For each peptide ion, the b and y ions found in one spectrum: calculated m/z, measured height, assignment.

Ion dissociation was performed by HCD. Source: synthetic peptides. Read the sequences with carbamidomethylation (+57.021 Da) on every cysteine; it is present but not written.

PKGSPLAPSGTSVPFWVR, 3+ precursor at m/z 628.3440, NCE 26
175.1190 5 y1
226.1550 2 b2
326.1949 2 b7(2+)
352.6976 43 y5(2+)
370.2085 1 b4
374.7213 3 b8(2+)
402.2318 3 y6(2+)
418.2372 3 b9(2+)
446.7480 1 b10(2+)
460.2667 4 y3
496.2716 2 y8(2+)
497.2718 4 b11(2+)
540.7878 11 b12(2+)
568.2984 3 y10(2+)
580.3453 5 b6
590.3220 14 b13(2+)
607.3351 7 y4
616.8248 35 y11(2+)
651.3824 39 b7
704.3879 100 y5
712.3826 2 b15(2+)
803.4563 10 y6
805.4223 2 b16(2+)
829.4385 4 y16(2+)
890.4883 9 y7
892.4887 4 b10
893.4860 2 y17(2+)
991.5359 4 y8
993.5364 3 b11
1048.5575 5 y9
1080.5684 4 b12
1135.5895 5 y10
1179.6368 7 b13
1232.6422 3 y11

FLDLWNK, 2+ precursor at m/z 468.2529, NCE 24
147.1128 2 y1
261.1557 27 y2
261.1598 27 b2
338.1767 2 y5(2+)
376.1867 12 b3
447.2350 12 y3
489.2708 1 b4
560.3191 11 y4
675.3461 100 y5
675.3501 100 b5
788.4301 23 y6

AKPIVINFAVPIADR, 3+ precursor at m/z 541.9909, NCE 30
175.1190 6 y1
200.1394 4 b2
286.1635 43 y5(2+)
290.1459 1 y2
311.7180 1 b6(2+)
335.6978 2 y6(2+)
361.1830 9 y3
368.7394 3 b7(2+)
442.2737 5 b8(2+)
474.2671 7 y4
477.7922 2 b9(2+)
509.3446 3 b5
527.3264 1 b10(2+)
571.3198 100 y5
622.4286 2 b6
670.3882 11 y6
712.9166 1 y13(2+)
736.4716 8 b7
741.4254 6 y7
883.5400 9 b8
888.4938 2 y8
954.5771 16 b9
1002.5367 1 y9
1053.6455 5 b10
1115.6207 1 y10
1214.6892 1 y11

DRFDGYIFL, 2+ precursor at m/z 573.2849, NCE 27
132.1019 11 y1
279.1703 43 y2
377.6614 1 b6(2+)
392.2544 1 y3
434.2034 1 b7(2+)
507.7376 1 b8(2+)
534.2307 4 b4
591.2521 3 b5
754.3155 44 b6
867.3995 100 b7
1014.4680 24 b8

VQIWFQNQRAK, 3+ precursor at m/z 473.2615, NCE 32
147.1128 24 y1
218.1499 7 y2
228.1343 82 b2
341.2183 7 b3
372.7092 9 y6(2+)
374.2510 9 y3
446.2434 55 y7(2+)
502.3096 13 y4
527.2977 2 b4
539.2831 88 y8(2+)
595.8251 64 y9(2+)
616.3525 50 y5
636.3358 1 b10(2+)
659.8544 16 y10(2+)
744.4111 62 y6
891.4796 100 y7
1077.5588 32 y8